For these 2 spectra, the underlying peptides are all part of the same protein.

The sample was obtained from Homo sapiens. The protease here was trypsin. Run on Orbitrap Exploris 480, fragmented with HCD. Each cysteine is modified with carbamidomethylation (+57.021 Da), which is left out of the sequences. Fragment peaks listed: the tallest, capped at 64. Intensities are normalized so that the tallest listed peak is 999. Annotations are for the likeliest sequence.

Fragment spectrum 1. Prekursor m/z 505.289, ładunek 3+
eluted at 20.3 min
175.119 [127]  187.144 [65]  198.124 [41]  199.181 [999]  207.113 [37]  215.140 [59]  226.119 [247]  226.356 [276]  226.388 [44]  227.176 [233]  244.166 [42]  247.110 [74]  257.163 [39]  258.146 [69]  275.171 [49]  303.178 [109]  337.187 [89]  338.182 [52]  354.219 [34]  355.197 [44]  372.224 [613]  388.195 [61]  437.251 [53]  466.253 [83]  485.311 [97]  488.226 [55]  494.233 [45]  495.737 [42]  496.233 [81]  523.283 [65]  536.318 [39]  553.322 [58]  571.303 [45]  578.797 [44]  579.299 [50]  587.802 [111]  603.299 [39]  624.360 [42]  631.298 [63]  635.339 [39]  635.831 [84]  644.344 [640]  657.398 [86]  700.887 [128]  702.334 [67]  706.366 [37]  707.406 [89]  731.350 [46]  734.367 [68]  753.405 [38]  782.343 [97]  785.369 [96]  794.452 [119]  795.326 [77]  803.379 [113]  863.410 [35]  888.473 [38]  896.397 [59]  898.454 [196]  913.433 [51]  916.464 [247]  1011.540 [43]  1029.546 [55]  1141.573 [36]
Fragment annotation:
- 275.17: y_2
- 372.22: y_3
- 485.31: y_4
- 657.40: y_6
- 794.45: y_7
- 523.28: y_9²⁺
- 587.80: y_10²⁺
- 644.34: y_11²⁺
- 700.89: y_12²⁺
- 227.18: b_2
- 1029.55: b_9
- 257.16: y_2-H2O
- 258.15: y_2-NH3
- 355.20: y_3-NH3
- 578.80: y_10-H2O²⁺
- 635.34: y_11-H2O²⁺
- 635.83: y_11-NH3²⁺
- 1011.54: b_9-H2O
- 199.18: a_2
- 187.14: internal TI-CO
- 198.12: internal PQ-CO
- 215.14: internal TI
- 226.12: internal PQ
- 494.23: internal LENH
- 579.30: y_10-H2O²⁺ 13C
ID: LILENHHATIPQK
Confidence: 99%

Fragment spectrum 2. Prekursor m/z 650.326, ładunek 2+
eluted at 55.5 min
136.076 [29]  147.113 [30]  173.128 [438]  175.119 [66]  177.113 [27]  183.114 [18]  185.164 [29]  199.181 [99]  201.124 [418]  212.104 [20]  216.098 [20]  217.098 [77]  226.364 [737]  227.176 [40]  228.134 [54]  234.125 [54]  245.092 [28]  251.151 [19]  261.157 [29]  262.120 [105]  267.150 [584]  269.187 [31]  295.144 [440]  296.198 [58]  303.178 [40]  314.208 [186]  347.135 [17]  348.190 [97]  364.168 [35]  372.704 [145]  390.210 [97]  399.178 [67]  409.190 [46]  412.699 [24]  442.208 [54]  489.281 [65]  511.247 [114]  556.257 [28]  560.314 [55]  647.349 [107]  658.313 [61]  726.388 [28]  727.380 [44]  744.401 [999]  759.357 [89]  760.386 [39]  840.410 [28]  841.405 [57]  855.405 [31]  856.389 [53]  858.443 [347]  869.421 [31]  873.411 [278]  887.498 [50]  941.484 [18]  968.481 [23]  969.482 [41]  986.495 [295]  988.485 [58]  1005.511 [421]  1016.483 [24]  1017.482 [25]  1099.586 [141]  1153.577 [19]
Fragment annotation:
- 175.12: y_1
- 303.18: y_2
- 390.21: y_3
- 489.28: y_4
- 560.31: y_5
- 647.35: y_6
- 744.40: y_7
- 372.70: y_7²⁺
- 858.44: y_8
- 1005.51: y_9
- 295.14: b_2
- 556.26: b_4
- 726.39: y_7-H2O
- 727.38: y_7-NH3
- 988.49: y_9-NH3
- 267.15: a_2
- 212.10: internal NP
- 216.10: internal SQ
- 234.13: internal FN-CO
- 262.12: internal FN
- 409.19: internal FFN
ID: FFFNPSAVSQR
Confidence: 99%
Another precursor seems to contribute: SLIINTFYSNK, 2+, precursor 650.35. Ions: y_1 147.11, b_2 201.12, y_2 261.16, b_3 314.21, y_3 348.19, y_7 873.41, y_8 986.50, y_9 1099.59

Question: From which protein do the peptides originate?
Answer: Pleckstrin homology domain-containing family G member 3 (PLEKHG3, A1L390).

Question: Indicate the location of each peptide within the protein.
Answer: LILENHHATIPQK (392-404), FFFNPSAVSQR (1015-1025).

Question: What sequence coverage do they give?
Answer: Coverage by residue: 24 of 1219 (2%).